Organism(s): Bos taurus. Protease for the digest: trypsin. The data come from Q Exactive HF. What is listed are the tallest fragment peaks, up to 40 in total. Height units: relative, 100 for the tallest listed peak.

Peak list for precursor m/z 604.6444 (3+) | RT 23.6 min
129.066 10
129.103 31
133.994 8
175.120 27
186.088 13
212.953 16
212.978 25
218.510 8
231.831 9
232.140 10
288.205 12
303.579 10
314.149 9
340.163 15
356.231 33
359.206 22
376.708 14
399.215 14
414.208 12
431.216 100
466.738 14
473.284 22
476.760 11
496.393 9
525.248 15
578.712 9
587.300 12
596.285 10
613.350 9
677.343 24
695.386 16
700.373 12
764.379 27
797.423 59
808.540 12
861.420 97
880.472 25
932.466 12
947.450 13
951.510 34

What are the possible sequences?
KVGAPGGQGQAPSGM[+15.9949]GALGR (confident, 99%)

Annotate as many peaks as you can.
m/z 129.066: int GA
m/z 175.120: y1
m/z 186.088: int GQ
m/z 232.140: y2
m/z 314.149: int QGQ
m/z 340.163: int PGGQ
m/z 356.231: b4
m/z 376.708: b9^2
m/z 431.216: y9^2
m/z 466.738: y10^2
m/z 473.284: y5
m/z 677.343: y7
m/z 695.386: b8
m/z 700.373: y8-CH4SO
m/z 764.379: y8
m/z 861.420: y9
m/z 880.472: b10
m/z 932.466: y10
m/z 951.510: b11

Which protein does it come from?
Solute carrier family 22 member 18 (SLC22A18, F1MWZ2), residues 3 to 22.

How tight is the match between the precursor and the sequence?
Calc. m/z 604.6442, error +0.3 ppm.

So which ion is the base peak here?
Ion y9^2 is the peak at m/z 431.216: the last 9 residues (PSGMGALGR), charge 2+.

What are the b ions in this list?
b4, b8, b9, b10 and b11.